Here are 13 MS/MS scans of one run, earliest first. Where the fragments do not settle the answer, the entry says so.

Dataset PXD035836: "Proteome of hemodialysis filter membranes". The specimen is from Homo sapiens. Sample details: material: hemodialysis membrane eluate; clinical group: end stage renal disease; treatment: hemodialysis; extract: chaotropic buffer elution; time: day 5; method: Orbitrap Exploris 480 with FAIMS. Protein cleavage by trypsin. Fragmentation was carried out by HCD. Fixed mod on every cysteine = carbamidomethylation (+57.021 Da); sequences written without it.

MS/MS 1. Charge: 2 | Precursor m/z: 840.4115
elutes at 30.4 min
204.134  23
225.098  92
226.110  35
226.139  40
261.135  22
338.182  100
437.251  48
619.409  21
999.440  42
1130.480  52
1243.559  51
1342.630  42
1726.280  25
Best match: SHLVIMHEEGEVDGK (confidence 90%)
Observed mass: 1678.808 Da
Annotated peaks: y2 at 204.134; b2 at 225.098; b3 at 338.182; b4 at 437.251; y9 at 999.440; y10 at 1130.480; y11 at 1243.559; y12 at 1342.630

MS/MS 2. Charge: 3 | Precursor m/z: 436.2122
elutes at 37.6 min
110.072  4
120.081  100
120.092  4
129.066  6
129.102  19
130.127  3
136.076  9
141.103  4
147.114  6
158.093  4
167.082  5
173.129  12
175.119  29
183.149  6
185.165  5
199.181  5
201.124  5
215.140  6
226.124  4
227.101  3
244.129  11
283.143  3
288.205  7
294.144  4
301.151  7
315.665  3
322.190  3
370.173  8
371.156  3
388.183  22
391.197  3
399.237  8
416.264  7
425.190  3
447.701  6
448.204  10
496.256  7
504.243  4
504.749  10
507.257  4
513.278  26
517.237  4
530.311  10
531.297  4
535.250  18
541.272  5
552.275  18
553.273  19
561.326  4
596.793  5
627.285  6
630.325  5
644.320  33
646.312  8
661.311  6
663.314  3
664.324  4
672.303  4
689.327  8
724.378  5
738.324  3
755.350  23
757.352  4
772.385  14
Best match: unknown
Observed mass: 1305.615 Da

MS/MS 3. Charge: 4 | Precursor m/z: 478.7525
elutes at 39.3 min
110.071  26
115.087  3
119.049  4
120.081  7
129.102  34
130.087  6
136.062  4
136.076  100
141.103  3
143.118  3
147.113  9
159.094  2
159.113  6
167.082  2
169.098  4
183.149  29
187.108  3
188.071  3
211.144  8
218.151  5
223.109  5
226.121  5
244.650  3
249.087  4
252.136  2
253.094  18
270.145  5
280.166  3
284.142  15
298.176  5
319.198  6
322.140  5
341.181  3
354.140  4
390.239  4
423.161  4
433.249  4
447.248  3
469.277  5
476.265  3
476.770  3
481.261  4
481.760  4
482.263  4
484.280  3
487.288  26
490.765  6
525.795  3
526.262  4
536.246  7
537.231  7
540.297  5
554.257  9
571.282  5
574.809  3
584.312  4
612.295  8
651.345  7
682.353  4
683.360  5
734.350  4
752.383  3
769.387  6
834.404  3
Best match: HDTSLKPISVSYN(-17.03)PATAK (confidence 70%)
Observed mass: 1910.981 Da
Annotated peaks: imm. H at 110.071; y1-H2O at 129.102; y1-NH3 at 130.087; imm. Y at 136.076; internal PA-CO at 141.103; y1 at 147.113; internal PA at 169.098; internal PI-CO at 183.149; y4-NH3(2+) at 187.108; internal PI at 211.144; y2 at 218.151; internal PAT-H2O at 252.136; b2 at 253.094; internal PAT at 270.145; internal PIS-H2O at 280.166; y6-NH3(2+) at 284.142; internal PIS at 298.176; y3 at 319.198; internal PATA at 341.181; b3 at 354.140; y4 at 390.239; b4-H2O at 423.161; y5-H2O at 469.277; b9-H2O(2+) at 481.261; b9-NH3(2+) at 481.760; b9-NH3(2+) M+1 at 482.263; internal PISVS at 484.280; y5 at 487.288; a5 at 526.262; b5-H2O at 536.246; b5 at 554.257; b11-NH3(2+) at 574.809; y6 at 584.312; b6 at 682.353; y8 at 834.404

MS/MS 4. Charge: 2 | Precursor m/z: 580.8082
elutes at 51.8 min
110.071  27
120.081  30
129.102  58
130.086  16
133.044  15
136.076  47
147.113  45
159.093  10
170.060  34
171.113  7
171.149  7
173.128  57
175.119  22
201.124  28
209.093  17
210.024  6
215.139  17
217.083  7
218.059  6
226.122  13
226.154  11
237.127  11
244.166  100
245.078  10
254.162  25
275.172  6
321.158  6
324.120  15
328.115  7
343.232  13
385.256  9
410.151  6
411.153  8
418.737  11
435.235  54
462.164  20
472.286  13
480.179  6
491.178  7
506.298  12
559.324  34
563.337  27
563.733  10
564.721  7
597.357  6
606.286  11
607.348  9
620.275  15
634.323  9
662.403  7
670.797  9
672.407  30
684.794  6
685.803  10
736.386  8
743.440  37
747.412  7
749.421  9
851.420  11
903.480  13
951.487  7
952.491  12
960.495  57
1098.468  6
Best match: SLGCALSSPLR (confidence 99%)
Observed mass: 1159.602 Da
Annotated peaks: imm. C(cam) at 133.044; a2 at 173.128; y1 at 175.119; b2 at 201.124; y3 at 385.256; y4 at 472.286; y5 at 559.324; y6 at 672.407; y7 at 743.440; y8 at 903.480; y9 at 960.495

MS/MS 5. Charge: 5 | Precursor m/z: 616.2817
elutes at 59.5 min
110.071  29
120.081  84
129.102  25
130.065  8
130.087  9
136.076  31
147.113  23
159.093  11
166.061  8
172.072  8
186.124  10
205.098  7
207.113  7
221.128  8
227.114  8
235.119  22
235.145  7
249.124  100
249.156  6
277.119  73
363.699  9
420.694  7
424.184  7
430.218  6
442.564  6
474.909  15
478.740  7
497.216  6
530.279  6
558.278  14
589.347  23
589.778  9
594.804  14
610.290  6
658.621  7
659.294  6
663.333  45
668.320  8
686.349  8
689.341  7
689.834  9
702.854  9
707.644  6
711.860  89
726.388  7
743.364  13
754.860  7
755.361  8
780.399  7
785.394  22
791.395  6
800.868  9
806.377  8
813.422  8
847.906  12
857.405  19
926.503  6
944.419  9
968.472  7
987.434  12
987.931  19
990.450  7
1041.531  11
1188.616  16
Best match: no confident match
Observed mass: 3076.372 Da

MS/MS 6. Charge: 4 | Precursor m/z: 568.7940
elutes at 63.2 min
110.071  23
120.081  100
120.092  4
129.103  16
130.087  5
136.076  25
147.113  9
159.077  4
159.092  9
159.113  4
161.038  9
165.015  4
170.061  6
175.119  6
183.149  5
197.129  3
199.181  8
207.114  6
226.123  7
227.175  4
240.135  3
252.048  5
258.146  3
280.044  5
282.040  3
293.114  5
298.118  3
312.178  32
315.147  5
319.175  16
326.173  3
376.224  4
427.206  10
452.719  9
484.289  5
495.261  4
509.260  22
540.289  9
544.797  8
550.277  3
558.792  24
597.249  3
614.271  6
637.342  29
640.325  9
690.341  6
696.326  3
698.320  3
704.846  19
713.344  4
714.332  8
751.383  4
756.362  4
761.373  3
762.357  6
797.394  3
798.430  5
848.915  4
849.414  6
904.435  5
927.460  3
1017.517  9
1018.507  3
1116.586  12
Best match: (-18.01)-EGAIHREELVYELNPLDHR (confidence 65%)
Observed mass: 2271.147 Da
Annotated peaks: imm. H at 110.071; imm. Y at 136.076; y1 at 175.119; internal YE at 293.114; y2 at 312.178; y5(2+) at 319.175; internal PLD at 326.173; internal LVY at 376.224; y3 at 427.206; b8(2+) at 452.719; b9(2+) at 509.260; y4 at 540.289; b10-NH3(2+) at 550.277; b10(2+) at 558.792; y5 at 637.342; b11(2+) at 640.325; b12-NH3(2+) at 696.326; b12(2+) at 704.846; y6 at 751.383; b8 at 904.435; b9 at 1017.517; b10 at 1116.586

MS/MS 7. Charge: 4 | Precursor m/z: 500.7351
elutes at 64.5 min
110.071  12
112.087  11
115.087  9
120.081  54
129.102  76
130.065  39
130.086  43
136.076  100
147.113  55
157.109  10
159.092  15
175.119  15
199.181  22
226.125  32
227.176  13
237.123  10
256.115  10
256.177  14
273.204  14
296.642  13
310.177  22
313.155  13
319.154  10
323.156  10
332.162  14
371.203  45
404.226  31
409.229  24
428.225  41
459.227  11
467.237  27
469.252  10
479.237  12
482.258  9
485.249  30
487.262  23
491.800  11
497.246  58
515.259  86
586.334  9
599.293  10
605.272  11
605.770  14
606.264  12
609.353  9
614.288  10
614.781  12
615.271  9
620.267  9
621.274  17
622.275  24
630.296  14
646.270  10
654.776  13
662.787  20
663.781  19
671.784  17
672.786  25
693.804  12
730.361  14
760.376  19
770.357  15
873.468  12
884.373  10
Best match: RVDGSVDFYRDWATYK plus a sodium ion in place of a proton (+21.982 Da), site not determined (confidence 90%)
Observed mass: 1998.911 Da
Annotated peaks: imm. R-NH3 at 112.087; b2-NH3(2+) at 120.081; y1-H2O at 129.102; y1-NH3 at 130.086; imm. Y at 136.076; y1 at 147.113; imm. W at 159.092; b2 at 256.177; y2 at 310.177; b3 at 371.203; b4 at 428.225; internal FYR at 467.237; y4 at 482.258; a5 at 487.262; b5-H2O at 497.246; b5 at 515.259; y15(3+) at 615.271; y10(2+) at 693.804

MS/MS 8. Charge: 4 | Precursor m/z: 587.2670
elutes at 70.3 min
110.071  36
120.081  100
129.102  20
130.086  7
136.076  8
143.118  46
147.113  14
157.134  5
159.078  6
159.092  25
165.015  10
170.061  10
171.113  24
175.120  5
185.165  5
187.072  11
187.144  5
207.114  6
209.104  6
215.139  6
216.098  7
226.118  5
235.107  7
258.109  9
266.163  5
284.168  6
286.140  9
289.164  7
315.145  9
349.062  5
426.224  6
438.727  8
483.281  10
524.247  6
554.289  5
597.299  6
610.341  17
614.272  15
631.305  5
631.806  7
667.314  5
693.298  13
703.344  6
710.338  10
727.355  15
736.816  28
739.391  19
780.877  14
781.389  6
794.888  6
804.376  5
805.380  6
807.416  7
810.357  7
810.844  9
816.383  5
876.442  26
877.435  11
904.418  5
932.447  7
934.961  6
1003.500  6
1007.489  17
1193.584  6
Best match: no reliable match
Observed mass: 2345.039 Da

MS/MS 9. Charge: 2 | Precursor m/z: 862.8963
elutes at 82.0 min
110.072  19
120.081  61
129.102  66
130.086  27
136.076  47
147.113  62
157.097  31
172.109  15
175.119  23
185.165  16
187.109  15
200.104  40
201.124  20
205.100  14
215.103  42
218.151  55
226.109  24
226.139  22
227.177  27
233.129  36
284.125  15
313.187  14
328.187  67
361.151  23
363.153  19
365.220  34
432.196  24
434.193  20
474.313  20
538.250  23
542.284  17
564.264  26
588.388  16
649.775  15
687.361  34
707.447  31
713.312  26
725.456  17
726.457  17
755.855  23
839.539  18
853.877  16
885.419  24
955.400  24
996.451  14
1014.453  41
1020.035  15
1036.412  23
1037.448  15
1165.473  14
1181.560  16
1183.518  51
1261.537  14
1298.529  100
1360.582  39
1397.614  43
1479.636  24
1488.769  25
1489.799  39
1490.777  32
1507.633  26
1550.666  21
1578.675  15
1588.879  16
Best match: VDLVDFEDNYQFAK with a sodium ion in place of a proton (+21.982 Da); the site is not settled (confidence 90%)
Observed mass: 1723.778 Da
Annotated peaks: imm. F at 120.081; y1-H2O at 129.102; y1-NH3 at 130.086; imm. Y at 136.076; y1 at 147.113; a2 at 187.109; y2-NH3 at 201.124; b2 at 215.103; y2 at 218.151; b3 at 328.187; y3 at 365.220; b5 at 564.264; y10(2+) at 649.775; y12(2+) at 755.855; precursor-H2O(2+) at 853.877; y7 at 885.419; b8 at 955.400; y8-H2O at 996.451; y8 at 1014.453; y10 at 1298.529; b11 at 1360.582; y11 at 1397.614; a12 at 1479.636; b12 at 1507.633; b13 at 1578.675

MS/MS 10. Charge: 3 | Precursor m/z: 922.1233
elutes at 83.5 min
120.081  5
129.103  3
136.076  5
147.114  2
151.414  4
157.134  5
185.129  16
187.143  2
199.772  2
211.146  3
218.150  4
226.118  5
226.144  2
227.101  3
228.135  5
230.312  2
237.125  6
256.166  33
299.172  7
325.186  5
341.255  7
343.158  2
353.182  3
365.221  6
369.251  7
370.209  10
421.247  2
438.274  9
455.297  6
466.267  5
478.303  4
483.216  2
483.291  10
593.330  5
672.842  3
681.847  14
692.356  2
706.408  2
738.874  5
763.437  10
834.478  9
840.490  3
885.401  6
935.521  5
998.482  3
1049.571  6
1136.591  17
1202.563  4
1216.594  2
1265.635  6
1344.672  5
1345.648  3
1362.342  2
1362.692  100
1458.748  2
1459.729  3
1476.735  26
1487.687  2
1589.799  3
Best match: MGDHLTNLHRLGGPEAGLGEYLFE(-18.01)R (confidence 20%) / MGDHLTNLHRLGGPEAGLGE(-18.01)YLFER (confidence 15%)
These differ only in where the modification sits.
Observed mass: 2763.348 Da
Annotated peaks (best match): imm. F at 120.081; imm. Y at 136.076; y12-H2O(2+) at 672.842; y12(2+) at 681.847; y5-NH3 at 692.356; y14(2+) at 738.874; y10 at 1136.591; y11 at 1265.635; y12-H2O at 1344.672; y12 at 1362.692; y14 at 1476.735

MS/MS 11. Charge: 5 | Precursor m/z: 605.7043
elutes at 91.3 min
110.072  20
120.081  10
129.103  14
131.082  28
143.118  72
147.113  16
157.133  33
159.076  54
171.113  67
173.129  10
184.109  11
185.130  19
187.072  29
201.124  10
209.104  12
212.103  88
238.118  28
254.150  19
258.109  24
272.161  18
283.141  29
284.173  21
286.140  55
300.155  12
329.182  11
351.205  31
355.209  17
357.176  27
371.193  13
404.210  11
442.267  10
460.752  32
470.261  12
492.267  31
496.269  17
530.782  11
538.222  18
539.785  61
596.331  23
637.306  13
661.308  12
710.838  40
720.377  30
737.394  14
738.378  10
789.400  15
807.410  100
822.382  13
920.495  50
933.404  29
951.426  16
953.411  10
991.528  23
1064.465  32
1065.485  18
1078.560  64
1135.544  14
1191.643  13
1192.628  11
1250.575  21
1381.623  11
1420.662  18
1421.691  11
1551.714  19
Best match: VADALT(+27.99)NAVAHVDDMPNALSALSDLHAHK (confidence 55%)
Observed mass: 3023.485 Da
Annotated peaks: imm. H at 110.072; y1-H2O at 129.103; internal SA-CO at 131.082; a2 at 143.118; y1 at 147.113; internal AL-CO at 157.133; internal SA at 159.076; b2 at 171.113; internal LS-CO at 173.129; internal PN-CO at 184.109; internal AL at 185.130; internal AD at 187.072; internal LS at 201.124; internal AH at 209.104; internal PN at 212.103; internal ALS-H2O at 254.150; internal ADA at 258.109; internal ALS at 272.161; internal PNA at 283.141; y2 at 284.173; b3 at 286.140; internal DAL at 300.155; a4 at 329.182; y3 at 355.209; b4 at 357.176; internal ADAL at 371.193; y7(2+) at 404.210; a5 at 442.267; y8(2+) at 460.752; b5 at 470.261; y4 at 492.267; y9(2+) at 496.269; y10-H2O(2+) at 530.782; y10(2+) at 539.785; y11(2+) at 596.331; b14(2+) at 710.838; y6 at 720.377; y14(2+) at 737.394; y7-H2O at 789.400; y7 at 807.410; y8 at 920.495; y9 at 991.528; y10 at 1078.560; y11 at 1191.643; b14 at 1420.662; b15 at 1551.714

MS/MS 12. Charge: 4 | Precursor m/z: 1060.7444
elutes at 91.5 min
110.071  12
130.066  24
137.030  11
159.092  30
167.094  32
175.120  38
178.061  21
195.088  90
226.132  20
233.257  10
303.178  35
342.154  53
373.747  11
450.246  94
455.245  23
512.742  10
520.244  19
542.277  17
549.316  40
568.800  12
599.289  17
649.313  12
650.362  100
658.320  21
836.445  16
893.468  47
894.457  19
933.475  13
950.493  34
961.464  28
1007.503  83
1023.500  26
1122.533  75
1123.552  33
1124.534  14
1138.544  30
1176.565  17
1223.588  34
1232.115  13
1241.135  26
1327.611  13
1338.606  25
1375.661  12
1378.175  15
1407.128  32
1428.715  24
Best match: GHFLSGW(+15.99)HTIYLPDCRPLTVLCDM(+15.99)DTDGGGWTVFQR (confidence 50%) / GHFLSGWH(+15.99)TIYLPDCRPLTVLCDM(+15.99)DTDGGGWTVFQR (confidence 10%)
These differ only in where the modification sits.
Observed mass: 4238.948 Da
Annotated peaks (best match): imm. H at 110.071; imm. W at 159.092; a2 at 167.094; y1 at 175.120; b2 at 195.088; y2 at 303.178; b3 at 342.154; y3 at 450.246; b4 at 455.245; b9(2+) at 520.244; b5 at 542.277; y4 at 549.316; b6 at 599.289; b11-H2O(2+) at 649.313; y5 at 650.362; b11(2+) at 658.320; y6 at 836.445; y7 at 893.468; y8-NH3 at 933.475; y8 at 950.493; y9 at 1007.503; y10 at 1122.533; y11 at 1223.588; b21-NH3(2+) at 1232.115; y12 at 1338.606; b23(2+) at 1378.175; b12 at 1428.715

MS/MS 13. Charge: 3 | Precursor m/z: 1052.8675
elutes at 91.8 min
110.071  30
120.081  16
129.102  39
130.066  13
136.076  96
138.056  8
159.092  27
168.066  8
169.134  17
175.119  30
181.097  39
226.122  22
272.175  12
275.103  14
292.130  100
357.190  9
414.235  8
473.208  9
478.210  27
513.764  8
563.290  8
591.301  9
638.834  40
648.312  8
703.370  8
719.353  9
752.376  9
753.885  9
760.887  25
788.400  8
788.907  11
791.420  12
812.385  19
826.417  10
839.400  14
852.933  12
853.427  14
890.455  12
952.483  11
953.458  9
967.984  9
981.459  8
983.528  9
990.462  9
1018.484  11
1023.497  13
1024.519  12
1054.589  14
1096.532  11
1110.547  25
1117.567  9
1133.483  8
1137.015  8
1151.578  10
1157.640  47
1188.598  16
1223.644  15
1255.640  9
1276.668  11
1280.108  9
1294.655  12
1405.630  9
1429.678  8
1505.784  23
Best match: KVADALTNAVAHVDDMPNALSALSDLH(+15.99)AH(+15.99)K (confidence 40%)
Observed mass: 3155.581 Da
Annotated peaks: imm. H at 110.071; y1-H2O at 129.102; b4 at 414.235; y12-H2O(2+) at 638.834; b14(2+) at 703.370; y6 at 752.376; b15(2+) at 760.887; b16(2+) at 826.417; y7 at 839.400; y8 at 952.483; y27(3+) at 953.458; b11 at 1054.589; y10 at 1110.547; y11 at 1223.644; y12-H2O at 1276.668; y24(2+) at 1280.108; y12 at 1294.655; y27(2+) at 1429.678; y14 at 1505.784